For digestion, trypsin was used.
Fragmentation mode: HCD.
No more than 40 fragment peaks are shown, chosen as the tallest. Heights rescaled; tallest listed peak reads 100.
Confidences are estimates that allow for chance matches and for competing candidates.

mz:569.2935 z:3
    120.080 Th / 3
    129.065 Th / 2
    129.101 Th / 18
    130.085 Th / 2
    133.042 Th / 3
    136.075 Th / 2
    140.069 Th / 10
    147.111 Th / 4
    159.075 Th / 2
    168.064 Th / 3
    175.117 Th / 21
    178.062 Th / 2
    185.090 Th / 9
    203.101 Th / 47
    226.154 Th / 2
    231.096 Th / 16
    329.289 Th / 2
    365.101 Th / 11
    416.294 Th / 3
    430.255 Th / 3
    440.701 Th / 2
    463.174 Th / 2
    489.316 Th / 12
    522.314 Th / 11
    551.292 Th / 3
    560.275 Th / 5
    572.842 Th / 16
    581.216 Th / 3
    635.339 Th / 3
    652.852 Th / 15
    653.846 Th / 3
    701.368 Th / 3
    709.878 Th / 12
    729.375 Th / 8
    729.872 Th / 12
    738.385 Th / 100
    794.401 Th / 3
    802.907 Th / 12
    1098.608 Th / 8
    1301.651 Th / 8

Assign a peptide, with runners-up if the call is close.
TEGNC(+57.02)TALTRGELKR
Probability correct: 0.99

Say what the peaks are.
mz,ion
738.385,y13++
203.101,a2
175.117,y1
572.842,y10++
231.096,b2
652.852,y11++
802.907,y14++
729.872,y13-NH3++
709.878,y12++
522.314,y9++
729.375,y13-H2O++
794.401,y14-NH3++
416.294,y3
701.368,y12-NH3++
133.042,Imm-C(cam)
430.255,y7++

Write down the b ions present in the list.
b2.

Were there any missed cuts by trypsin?
The number of missed sites is 2: after R10 and K14.

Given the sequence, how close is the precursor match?
The computed m/z is 569.2932; the error is therefore +0.6 ppm.